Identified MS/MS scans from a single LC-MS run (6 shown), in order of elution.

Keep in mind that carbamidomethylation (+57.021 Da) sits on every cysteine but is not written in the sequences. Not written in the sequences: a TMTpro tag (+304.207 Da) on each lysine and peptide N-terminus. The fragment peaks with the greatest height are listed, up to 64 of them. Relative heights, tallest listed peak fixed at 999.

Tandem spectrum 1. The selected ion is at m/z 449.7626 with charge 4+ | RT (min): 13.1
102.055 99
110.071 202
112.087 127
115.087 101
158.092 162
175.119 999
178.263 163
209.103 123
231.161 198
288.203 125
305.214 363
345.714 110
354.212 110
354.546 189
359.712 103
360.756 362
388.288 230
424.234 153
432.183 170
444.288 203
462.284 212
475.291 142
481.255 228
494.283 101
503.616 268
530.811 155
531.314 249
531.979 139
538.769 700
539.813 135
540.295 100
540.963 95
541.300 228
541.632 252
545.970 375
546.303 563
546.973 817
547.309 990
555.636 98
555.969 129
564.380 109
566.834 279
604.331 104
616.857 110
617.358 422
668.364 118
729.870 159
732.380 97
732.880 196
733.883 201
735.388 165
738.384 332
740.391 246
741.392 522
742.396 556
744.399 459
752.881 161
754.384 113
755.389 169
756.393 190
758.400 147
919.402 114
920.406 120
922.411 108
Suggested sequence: RQEENDKLR
Confidence: confident, 99%
Could also be: none close
Assignments:
m/z 102.055: Imm-E
m/z 112.087: Imm-R-NH3
m/z 158.092: y(1)-NH3
m/z 175.119: y(1)
m/z 231.161: b(1)(2+)
m/z 288.203: y(2)
m/z 305.214: cleaved tag
m/z 359.712: b(3)(2+)
m/z 360.756: y(3)(2+)
m/z 424.234: b(4)(2+)
m/z 475.291: y(5)(2+)
m/z 481.255: b(5)(2+)
m/z 503.616: b(7)(3+)
m/z 530.811: y(6)-H2O(2+)
m/z 538.769: b(6)(2+)
m/z 539.813: y(6)(2+)
m/z 604.331: y(7)(2+)
m/z 668.364: y(8)(2+)

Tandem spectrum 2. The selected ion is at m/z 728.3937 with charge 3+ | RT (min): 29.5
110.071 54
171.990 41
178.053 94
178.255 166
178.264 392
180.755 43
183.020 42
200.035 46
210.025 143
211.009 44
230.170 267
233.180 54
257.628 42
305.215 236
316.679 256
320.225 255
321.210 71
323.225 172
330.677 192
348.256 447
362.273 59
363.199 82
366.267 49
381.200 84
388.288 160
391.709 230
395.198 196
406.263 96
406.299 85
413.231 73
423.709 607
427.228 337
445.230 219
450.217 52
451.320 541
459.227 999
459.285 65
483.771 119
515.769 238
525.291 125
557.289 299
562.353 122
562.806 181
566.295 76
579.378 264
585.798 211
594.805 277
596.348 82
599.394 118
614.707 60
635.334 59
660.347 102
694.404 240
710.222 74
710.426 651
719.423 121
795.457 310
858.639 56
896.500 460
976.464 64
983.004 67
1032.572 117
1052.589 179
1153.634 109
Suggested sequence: M(+15.99)AHEGALTGVTTDQK
Confidence: confident, 99%
Could also be: none close
Assignments:
m/z 110.071: Imm-H
m/z 305.215: cleaved tag
m/z 330.677: b(3)(2+)
m/z 395.198: b(4)(2+)
m/z 423.709: b(5)(2+)
m/z 450.217: b(6)-H2O(2+)
m/z 451.320: y(1)
m/z 459.227: b(6)(2+)
m/z 515.769: b(7)(2+)
m/z 557.289: b(8)-H2O(2+)
m/z 562.353: y(2)-NH3
m/z 566.295: b(8)(2+)
m/z 579.378: y(2)
m/z 585.798: b(9)-H2O(2+)
m/z 594.805: b(9)(2+)
m/z 596.348: b(3)-CH4SO
m/z 635.334: b(10)-H2O(2+)
m/z 660.347: b(3)
m/z 694.404: y(3)
m/z 795.457: y(4)
m/z 896.500: y(5)
m/z 1052.589: y(7)
m/z 1153.634: y(8)

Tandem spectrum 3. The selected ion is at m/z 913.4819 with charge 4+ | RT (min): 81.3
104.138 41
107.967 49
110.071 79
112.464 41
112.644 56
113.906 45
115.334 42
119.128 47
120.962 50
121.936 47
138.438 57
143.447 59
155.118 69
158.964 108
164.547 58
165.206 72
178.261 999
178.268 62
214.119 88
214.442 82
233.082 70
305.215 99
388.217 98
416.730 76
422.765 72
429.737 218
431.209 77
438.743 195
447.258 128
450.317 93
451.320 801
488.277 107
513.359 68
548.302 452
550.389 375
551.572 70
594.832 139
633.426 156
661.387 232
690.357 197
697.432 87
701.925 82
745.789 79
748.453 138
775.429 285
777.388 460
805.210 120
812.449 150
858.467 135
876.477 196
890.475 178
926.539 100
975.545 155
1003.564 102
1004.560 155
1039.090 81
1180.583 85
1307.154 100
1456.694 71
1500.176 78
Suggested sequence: GADINTVNVDGLTALHQACIDENLDM(+15.99)VK
Confidence: probable, 90%
Could also be: none close
Assignments:
m/z 110.071: Imm-H
m/z 305.215: cleaved tag
m/z 451.320: y(1)
m/z 548.302: b(3)
m/z 550.389: y(2)
m/z 633.426: y(3)-CH4SO
m/z 661.387: b(4)
m/z 690.357: y(9)-NH3(2+)
m/z 697.432: y(3)
m/z 748.453: y(4)-CH4SO
m/z 775.429: b(5)
m/z 812.449: y(4)
m/z 858.467: b(6)-H2O
m/z 876.477: b(6)
m/z 975.545: b(7)

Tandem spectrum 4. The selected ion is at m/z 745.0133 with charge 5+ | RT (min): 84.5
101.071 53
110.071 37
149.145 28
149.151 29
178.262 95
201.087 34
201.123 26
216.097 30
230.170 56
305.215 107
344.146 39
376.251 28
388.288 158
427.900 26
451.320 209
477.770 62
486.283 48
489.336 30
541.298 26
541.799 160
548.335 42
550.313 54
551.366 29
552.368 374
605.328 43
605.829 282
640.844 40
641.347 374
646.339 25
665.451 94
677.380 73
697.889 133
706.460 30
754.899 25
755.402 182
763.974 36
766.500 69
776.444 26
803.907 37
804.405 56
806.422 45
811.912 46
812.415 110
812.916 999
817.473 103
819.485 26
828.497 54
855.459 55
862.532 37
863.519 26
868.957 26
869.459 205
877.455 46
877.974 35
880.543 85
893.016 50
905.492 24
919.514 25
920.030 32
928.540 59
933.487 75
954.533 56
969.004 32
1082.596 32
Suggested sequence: ALQEAHQQALDDLQAEEDKVNTLTK
Confidence: confident, 99%
Could also be: none close
Assignments:
m/z 101.071: Imm-Q
m/z 110.071: Imm-H
m/z 201.087: EA internal
m/z 216.097: NT internal
m/z 305.215: cleaved tag
m/z 344.146: LDD internal
m/z 376.251: b(1)
m/z 451.320: y(1)
m/z 477.770: b(6)(2+)
m/z 489.336: b(2)
m/z 541.799: b(7)(2+)
m/z 548.335: DK internal
m/z 552.368: y(2)
m/z 605.829: b(8)(2+)
m/z 641.347: b(9)(2+)
m/z 665.451: y(3)
m/z 677.380: EDK internal
m/z 697.889: b(10)(2+)
m/z 706.460: y(7)(2+)
m/z 755.402: b(11)(2+)
m/z 763.974: y(8)(2+)
m/z 766.500: y(4)
m/z 776.444: EDKV internal
m/z 803.907: b(12)-H2O(2+)
m/z 804.405: b(12)-NH3(2+)
m/z 806.422: EEDK internal
m/z 812.916: b(12)(2+)
m/z 817.473: b(5)
m/z 819.485: y(9)-H2O(2+)
m/z 828.497: y(9)(2+)
m/z 862.532: y(5)-H2O
m/z 863.519: y(5)-NH3
m/z 869.459: b(13)(2+)
m/z 880.543: y(5)
m/z 893.016: y(10)(2+)
m/z 920.030: y(11)-NH3(2+)
m/z 928.540: y(11)(2+)
m/z 933.487: b(14)(2+)
m/z 954.533: b(6)
m/z 969.004: b(15)(2+)
m/z 1082.596: b(7)

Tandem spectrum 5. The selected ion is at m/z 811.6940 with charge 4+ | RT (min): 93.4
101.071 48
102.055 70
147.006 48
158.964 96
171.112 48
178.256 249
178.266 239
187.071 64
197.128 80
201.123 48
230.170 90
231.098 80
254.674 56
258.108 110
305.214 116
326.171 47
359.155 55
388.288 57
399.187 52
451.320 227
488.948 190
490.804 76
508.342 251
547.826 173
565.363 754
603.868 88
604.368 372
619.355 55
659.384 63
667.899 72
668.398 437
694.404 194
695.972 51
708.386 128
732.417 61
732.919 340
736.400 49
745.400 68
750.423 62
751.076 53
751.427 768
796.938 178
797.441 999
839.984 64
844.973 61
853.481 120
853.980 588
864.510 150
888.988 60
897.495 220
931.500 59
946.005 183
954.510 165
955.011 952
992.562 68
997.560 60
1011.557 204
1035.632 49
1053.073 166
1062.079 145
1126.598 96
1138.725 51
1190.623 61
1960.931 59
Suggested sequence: ENKNLQEEISDLTEQLGEGGK
Confidence: confident, 99%
Could also be: none close
Assignments:
m/z 101.071: Imm-Q
m/z 102.055: Imm-E
m/z 171.112: LG internal
m/z 187.071: GE internal
m/z 201.123: IS internal
m/z 231.098: TE internal
m/z 254.674: y(2)(2+)
m/z 258.108: QE internal
m/z 305.214: cleaved tag
m/z 359.155: TEQ internal
m/z 451.320: y(1)
m/z 490.804: b(3)(2+)
m/z 508.342: y(2)
m/z 547.826: b(4)(2+)
m/z 565.363: y(3)
m/z 604.368: b(5)(2+)
m/z 668.398: b(6)(2+)
m/z 694.404: y(4)
m/z 732.919: b(7)(2+)
m/z 751.427: y(5)
m/z 797.441: b(8)(2+)
m/z 844.973: b(9)-H2O(2+)
m/z 853.980: b(9)(2+)
m/z 864.510: y(6)
m/z 888.988: b(10)-NH3(2+)
m/z 897.495: b(10)(2+)
m/z 946.005: b(11)-H2O(2+)
m/z 955.011: b(11)(2+)
m/z 992.562: y(7)
m/z 1011.557: b(12)(2+)
m/z 1053.073: b(13)-H2O(2+)
m/z 1062.079: b(13)(2+)
m/z 1126.598: b(14)(2+)
m/z 1190.623: b(15)(2+)

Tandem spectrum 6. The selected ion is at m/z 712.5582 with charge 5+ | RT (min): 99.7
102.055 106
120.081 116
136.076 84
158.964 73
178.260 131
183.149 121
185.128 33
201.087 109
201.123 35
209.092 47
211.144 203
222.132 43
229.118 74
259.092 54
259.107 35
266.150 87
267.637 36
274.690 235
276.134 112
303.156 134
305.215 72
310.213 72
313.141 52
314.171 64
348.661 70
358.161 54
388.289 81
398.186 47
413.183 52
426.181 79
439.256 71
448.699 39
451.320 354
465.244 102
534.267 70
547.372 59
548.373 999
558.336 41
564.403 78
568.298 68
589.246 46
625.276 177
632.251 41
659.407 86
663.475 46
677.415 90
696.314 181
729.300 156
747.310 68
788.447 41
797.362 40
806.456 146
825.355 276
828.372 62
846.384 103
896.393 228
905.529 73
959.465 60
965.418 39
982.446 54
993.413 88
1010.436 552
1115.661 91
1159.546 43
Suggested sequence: CCAEANPPACYGTVLAEFQPLVEEPK
Confidence: probable, 90%
Could also be: none close
Assignments:
m/z 102.055: Imm-E
m/z 120.081: Imm-F
m/z 136.076: Imm-Y
m/z 183.149: PL-CO internal
m/z 185.128: LA internal
m/z 201.087: AE internal
m/z 201.123: TV internal
m/z 211.144: PL internal
m/z 229.118: VE internal
m/z 259.092: EE internal
m/z 266.150: PPA internal
m/z 274.690: y(2)(2+)
m/z 276.134: FQ internal
m/z 305.215: cleaved tag
m/z 310.213: PLV internal
m/z 314.171: LAE internal
m/z 358.161: VEE internal
m/z 426.181: PPAC internal
m/z 439.256: PLVE internal
m/z 451.320: y(1)
m/z 465.244: b(1)
m/z 548.373: y(2)
m/z 558.336: y(7)(2+)
m/z 568.298: PLVEE internal
m/z 589.246: PPACY internal
m/z 625.276: b(2)
m/z 659.407: y(3)-H2O
m/z 677.415: y(3)
m/z 696.314: b(3)
m/z 788.447: y(4)-H2O
m/z 797.362: a(4)
m/z 806.456: y(4)
m/z 825.355: b(4)
m/z 896.393: b(5)
m/z 905.529: y(5)
m/z 982.446: a(6)
m/z 993.413: b(6)-NH3
m/z 1010.436: b(6)
m/z 1115.661: y(7)

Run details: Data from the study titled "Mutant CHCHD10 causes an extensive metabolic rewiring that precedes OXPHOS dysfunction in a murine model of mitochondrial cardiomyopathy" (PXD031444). Species of origin: Mus musculus. Experimental condition: material: heart. The sample was digested using trypsin. For these measurements the instrument was Orbitrap Fusion Lumos and fragmentation was done by HCD.